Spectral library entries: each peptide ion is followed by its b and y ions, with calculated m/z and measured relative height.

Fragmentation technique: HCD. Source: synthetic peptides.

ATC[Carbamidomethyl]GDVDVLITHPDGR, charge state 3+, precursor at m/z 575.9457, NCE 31
173.092:0.46 "b2", 174.087:0.21 "y3(2+)", 175.119:0.93 "y1", 232.140:1.00 "y2", 291.143:0.10 "y5(2+)",
341.667:0.12 "y6(2+)", 347.167:0.08 "y3", 390.144:0.02 "b4", 444.220:0.98 "y4", 454.751:0.17 "y8(2+)",
504.285:0.16 "y9(2+)", 505.171:0.02 "b5", 561.799:0.25 "y10(2+)", 581.279:0.41 "y5", 611.333:0.58 "y11(2+)",
641.808:0.03 "b12(2+)", 668.846:0.12 "y12(2+)", 682.327:0.92 "y6", 690.335:0.03 "b13(2+)", 697.357:0.38 "y13(2+)",
719.266:0.01 "b7", 777.372:0.07 "y14(2+)", 795.411:0.67 "y7", 908.495:0.67 "y8", 931.419:0.02 "b9",
1007.563:0.07 "y9", 1122.590:0.16 "y10", 1221.659:0.02 "y11", 1393.707:0.06 "y13"

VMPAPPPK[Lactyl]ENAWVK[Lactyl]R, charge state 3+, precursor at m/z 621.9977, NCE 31
175.119:1.00 "y1", 231.116:0.21 "b2", 330.695:0.13 "y4(2+)", 375.235:0.15 "y2", 474.303:0.19 "y3",
487.756:0.05 "y7(2+)", 510.265:0.02 "b9(2+)", 593.312:0.08 "b6", 636.341:0.07 "y9(2+)", 660.383:0.34 "y4",
684.867:0.04 "y10(2+)", 690.364:0.05 "b7", 731.420:0.13 "y5", 733.394:0.14 "y11(2+)", 890.480:0.02 "b8",
974.505:0.12 "y7"

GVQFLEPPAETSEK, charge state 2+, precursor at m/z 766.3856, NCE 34
147.113:0.22 "y1", 157.097:0.11 "b2", 285.156:0.36 "b3", 363.187:0.04 "y3", 432.224:0.06 "b4",
464.235:0.04 "y4", 761.368:0.13 "y7", 858.420:1.00 "y8", 987.463:0.18 "y9", 1100.547:0.11 "y10",
1247.615:0.10 "y11"

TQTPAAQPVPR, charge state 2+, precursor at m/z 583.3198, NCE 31
175.119:0.06 "y1", 230.114:0.72 "b2", 272.172:0.08 "y2", 298.679:0.01 "y5(2+)", 331.161:0.21 "b3",
334.198:0.01 "y6(2+)", 371.240:0.01 "y3", 418.243:0.23 "y8(2+)", 428.214:0.01 "b4", 468.293:0.24 "y4",
468.767:0.09 "y9(2+)", 499.251:0.01 "b5", 570.288:0.01 "b6", 596.352:0.08 "y5", 667.389:0.13 "y6",
698.347:0.01 "b7", 738.426:0.08 "y7", 835.478:1.00 "y8", 936.526:0.35 "y9"

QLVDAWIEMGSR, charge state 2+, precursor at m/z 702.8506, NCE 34
175.119:0.65 "y1", 242.150:0.33 "b2", 319.172:0.09 "y3", 341.218:0.18 "b3", 450.213:0.19 "y4",
579.255:0.46 "y5", 692.340:0.75 "y6", 878.419:0.64 "y7", 949.456:0.64 "y8", 1064.483:1.00 "y9",
1163.551:0.83 "y10"

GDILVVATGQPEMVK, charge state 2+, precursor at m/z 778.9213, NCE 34
147.113:0.19 "y1", 173.056:0.05 "b2", 246.181:0.06 "y2", 286.140:0.95 "b3", 377.222:0.13 "y3",
399.224:0.51 "b4", 498.292:0.29 "b5", 597.361:0.06 "b6", 603.317:1.00 "y5", 668.398:0.02 "b7",
731.376:0.03 "y6", 788.397:0.39 "y7", 889.445:0.43 "y8", 960.482:0.73 "y9", 1059.550:0.77 "y10",
1158.619:0.31 "y11", 1271.703:0.04 "y12"

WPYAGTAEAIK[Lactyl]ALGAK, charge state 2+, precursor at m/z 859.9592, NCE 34
147.113:0.41 "y1", 218.150:0.24 "y2", 275.171:0.50 "y3", 284.139:0.27 "b2", 388.255:0.40 "y4",
447.203:0.51 "b3", 459.293:0.52 "y5", 518.240:0.22 "b4", 659.409:0.57 "y6", 766.920:0.27 "y15(2+)",
772.493:0.35 "y7", 843.530:0.54 "y8", 947.426:0.09 "b9", 972.572:0.43 "y9", 1043.609:0.56 "y10",
1060.510:0.18 "b10", 1144.657:0.32 "y11", 1201.679:0.98 "y12", 1272.716:1.00 "y13", 1435.779:0.61 "y14",
1532.832:0.37 "y15"

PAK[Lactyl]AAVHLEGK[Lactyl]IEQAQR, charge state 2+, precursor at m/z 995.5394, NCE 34
175.119:0.40 "y1", 369.213:0.52 "b3", 374.215:0.06 "y3", 440.250:0.36 "b4", 502.273:0.12 "y4",
511.287:0.47 "b5", 610.356:0.20 "b6", 631.316:0.08 "y5", 690.865:0.12 "y11(2+)", 744.400:0.11 "y6",
747.415:0.22 "b7", 860.499:0.11 "b8", 1001.537:0.45 "y8", 1130.580:0.50 "y9", 1243.664:0.66 "y10",
1246.679:0.08 "b11", 1380.723:1.00 "y11", 1479.791:0.27 "y12", 1550.828:0.26 "y13", 1621.866:0.15 "y14"

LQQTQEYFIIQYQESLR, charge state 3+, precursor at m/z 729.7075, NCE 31
175.119:0.68 "y1", 242.150:0.69 "b2", 288.203:0.10 "y2", 370.208:0.13 "b3", 375.235:0.39 "y3",
462.233:0.01 "y7(2+)", 471.256:0.14 "b4", 504.278:0.46 "y4", 599.315:0.32 "b5", 632.336:0.44 "y5",
728.357:0.31 "b6", 795.400:0.93 "y6", 891.421:0.13 "b7", 909.457:0.03 "y14(2+)", 923.458:1.00 "y7",
973.486:0.05 "y15(2+)", 1036.542:0.66 "y8", 1038.489:0.42 "b8", 1149.626:0.16 "y9", 1151.573:0.03 "b9",
1296.695:0.18 "y10"

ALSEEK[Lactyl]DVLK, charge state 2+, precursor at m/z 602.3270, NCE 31
147.113:0.71 "y1", 185.128:0.58 "b2", 260.197:0.25 "y2", 272.160:0.41 "b3", 359.265:0.09 "y3",
401.203:0.04 "b4", 402.229:0.08 "y6(2+)", 474.292:0.08 "y4", 510.266:0.15 "y8(2+)", 674.408:0.12 "y5",
730.362:0.05 "b6", 803.451:0.44 "y6", 932.494:0.28 "y7", 944.457:0.01 "b8", 1019.526:1.00 "y8",
1057.541:0.02 "b9", 1132.610:0.02 "y9"

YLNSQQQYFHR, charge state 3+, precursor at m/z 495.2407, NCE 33
175.119:1.00 "y1", 277.155:0.29 "b2", 312.178:0.61 "y2", 391.198:0.06 "b3", 459.246:0.57 "y3",
503.746:0.07 "y7(2+)", 547.262:0.23 "y8(2+)", 604.284:0.12 "y9(2+)", 622.310:0.69 "y4", 734.347:0.07 "b6",
750.368:0.60 "y5", 862.405:0.05 "b7", 878.427:0.55 "y6", 1006.485:0.17 "y7", 1093.517:0.11 "y8"

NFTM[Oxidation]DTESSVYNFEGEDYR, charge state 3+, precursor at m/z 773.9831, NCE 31
175.119:0.40 "y1", 262.119:0.28 "b2", 338.182:1.00 "y2", 363.166:0.07 "b3", 453.209:0.09 "y3",
515.217:0.03 "y8(2+)", 582.252:0.08 "y4", 625.229:0.13 "b5", 639.273:0.65 "y5", 646.283:0.08 "y10(2+)",
726.276:0.03 "b6", 768.316:0.38 "y6", 855.319:0.11 "b7", 915.384:0.31 "y7", 979.391:0.03 "y16(2+)",
1029.427:0.40 "y8", 1128.451:0.06 "b10", 1192.491:0.43 "y9", 1378.591:0.03 "y11", 1465.623:0.03 "y12"

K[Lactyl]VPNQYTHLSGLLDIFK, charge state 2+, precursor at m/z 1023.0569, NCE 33
147.113:0.36 "y1", 294.181:0.84 "y2", 300.192:0.46 "b2", 407.265:0.36 "y3", 522.292:0.32 "y4",
635.376:0.14 "y5", 805.482:0.17 "y7", 824.938:0.19 "y14(2+)", 873.465:1.00 "y15(2+)", 892.514:0.44 "y8",
1005.598:0.39 "y9", 1142.657:0.46 "y10", 1153.600:0.10 "b9", 1243.704:0.33 "y11", 1406.768:0.21 "y12",
1534.826:0.10 "y13", 1745.922:0.54 "y15"

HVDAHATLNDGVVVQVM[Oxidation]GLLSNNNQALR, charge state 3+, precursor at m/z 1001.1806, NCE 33
175.119:0.22 "y1", 237.135:0.09 "b2", 288.203:0.09 "y2", 316.151:0.02 "b6(2+)", 352.162:0.04 "b3",
359.240:0.12 "y3", 366.675:0.07 "b7(2+)", 423.199:0.05 "b4", 480.238:0.06 "b9(2+)", 487.299:0.04 "y4",
537.752:0.13 "b10(2+)", 560.258:0.10 "b5", 566.263:1.00 "b11(2+)", 601.342:0.08 "y5", 615.797:0.97 "b12(2+)",
631.295:0.15 "b6", 665.331:0.66 "b13(2+)", 714.865:0.22 "b14(2+)", 715.385:0.21 "y6", 723.380:0.05 "y13(2+)",
732.342:0.06 "b7", 778.894:0.20 "b15(2+)", 828.429:0.12 "b16(2+)", 829.427:0.30 "y7", 845.426:0.08 "b8",
901.946:0.04 "b17(2+)", 916.460:0.86 "y8", 930.457:0.05 "b18(2+)", 959.469:0.07 "b9", 1029.544:0.71 "y9",
1074.496:0.15 "b10", 1131.518:0.16 "b11", 1142.628:0.11 "y10", 1199.649:0.65 "y11", 1230.586:0.35 "b12",
1325.690:0.02 "y25(2+)", 1329.655:0.29 "b13", 1346.685:0.29 "y12", 1428.723:0.23 "b14", 1445.753:0.17 "y13",
1556.782:0.13 "b15", 1573.812:0.09 "y14", 1672.880:0.05 "y15"